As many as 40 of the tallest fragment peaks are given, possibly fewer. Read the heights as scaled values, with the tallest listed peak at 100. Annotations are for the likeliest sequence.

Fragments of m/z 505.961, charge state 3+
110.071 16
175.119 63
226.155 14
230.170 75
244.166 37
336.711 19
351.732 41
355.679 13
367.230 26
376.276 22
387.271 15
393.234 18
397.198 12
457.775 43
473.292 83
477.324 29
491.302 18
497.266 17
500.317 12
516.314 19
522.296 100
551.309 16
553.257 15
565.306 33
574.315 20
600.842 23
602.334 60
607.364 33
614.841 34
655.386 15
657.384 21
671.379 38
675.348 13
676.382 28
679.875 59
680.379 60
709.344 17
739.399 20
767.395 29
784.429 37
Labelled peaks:
  175.12 y1
  387.27 y3
  516.31 y4
  336.71 y5^2
  457.78 y7^2
  522.30 y8^2
  473.29 b2
  602.33 b3
  565.31 b7^2
  614.84 b8^2
  671.38 b9^2
  655.39 y5-NH3
  784.43 y6-NH3
  230.17 whole tag
Interpretation: K(tmt)DEIEREVLR
Confidence: fairly confident, 90%
PTMs: a TMT 6/10/11-plex tag on K1
Formula: C62[13C]4H115N18[15N]O21
Theoretical neutral mass: 1514.8619 Da
Bond coverage: 7 of 9
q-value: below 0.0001
From protein: Arginine and glutamate-rich protein 1 (ARGLU1, Q9NWB6)
Residues: 150-159
Observed mass: 1514.861 Da
Residues the ladder does not order: K1-D2, I4-E5

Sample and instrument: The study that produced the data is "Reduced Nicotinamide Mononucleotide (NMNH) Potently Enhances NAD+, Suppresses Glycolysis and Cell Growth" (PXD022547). Taxonomy: Homo sapiens. Enzyme: trypsin. The fragmentation method was HCD, and the measurements were made on Orbitrap Fusion Lumos.